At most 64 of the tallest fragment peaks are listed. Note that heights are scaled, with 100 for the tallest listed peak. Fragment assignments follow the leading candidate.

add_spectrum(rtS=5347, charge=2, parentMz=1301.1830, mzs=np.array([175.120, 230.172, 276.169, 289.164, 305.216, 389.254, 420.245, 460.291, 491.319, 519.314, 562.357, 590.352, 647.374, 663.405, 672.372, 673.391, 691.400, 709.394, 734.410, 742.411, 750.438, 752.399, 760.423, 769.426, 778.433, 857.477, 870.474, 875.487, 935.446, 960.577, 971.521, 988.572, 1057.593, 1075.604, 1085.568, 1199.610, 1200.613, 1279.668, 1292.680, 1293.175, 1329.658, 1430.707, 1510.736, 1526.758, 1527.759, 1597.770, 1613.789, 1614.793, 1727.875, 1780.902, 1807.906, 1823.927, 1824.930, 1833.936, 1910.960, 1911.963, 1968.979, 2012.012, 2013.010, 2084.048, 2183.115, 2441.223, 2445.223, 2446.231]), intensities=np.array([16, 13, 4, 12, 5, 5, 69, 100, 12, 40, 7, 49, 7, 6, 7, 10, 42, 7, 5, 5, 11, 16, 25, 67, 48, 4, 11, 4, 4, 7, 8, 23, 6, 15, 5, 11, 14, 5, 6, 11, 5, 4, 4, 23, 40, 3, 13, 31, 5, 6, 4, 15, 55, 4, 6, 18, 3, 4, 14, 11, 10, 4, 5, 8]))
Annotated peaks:
- 175.120: y(1) +R
- 276.169: y(2) +T
- 389.254: y(3) +L
- 460.291: y(4) +A
- 672.372: y(6) +PD
- 769.426: y(7) +P
- 870.474: y(8) +T
- 971.521: y(9) +T
- 1085.568: y(10) +N
- 1199.610: y(11) +N
- 1526.758: y(14) +PTE
- 1613.789: y(15) +S
- 1823.927: y(17) +PI
- 1910.960: y(18) +S
- 2012.012: y(19) +T
- 420.245: b(1) +[TMTpro]-D
- 519.314: b(2) +V
- 590.352: b(3) +A
- 691.400: b(4) +T
- 778.433: b(5) +S
- 875.487: b(6) +P
- 988.572: b(7) +I
- 1075.604: b(8) +S
- 752.399: y(7)-17
- 673.391: b(4)-18
- 760.423: b(5)-18
- 857.477: b(6)-18
- 1057.593: b(8)-18
- 1911.963: b(16)-18
- 491.319: a(2)
- 562.357: a(3)
- 663.405: a(4)
- 750.438: a(5)
- 960.577: a(7)
- 305.216: tag ion
- 1200.613: y(11)+i
- 1527.759: y(14)+i
Possible peptides:
#1 [TMTpro]-DVATSPISPTENNTTPPDALTR (prob. 99%)
Modifications: a TMTpro tag on the N-terminus
Precursor mass error: +10.0 ppm
Matched intensity: 75%
Bond coverage: 18 of 21
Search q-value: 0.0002
Source protein: Serine/threonine-protein kinase PAK 1 (Pak1, O88643)
Location: 216-237
Neutral mass: 2600.351 Da
Residues the ladder does not order: P9-E11, P17-D18

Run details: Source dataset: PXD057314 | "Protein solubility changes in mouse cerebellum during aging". Taxonomy: Mus musculus. Experimental condition: run type: fraction series; material: cerebellum; fraction: 42. The proteins were cleaved with trypsin. The fragmentation method was HCD, and the measurements were made on Orbitrap Exploris 480.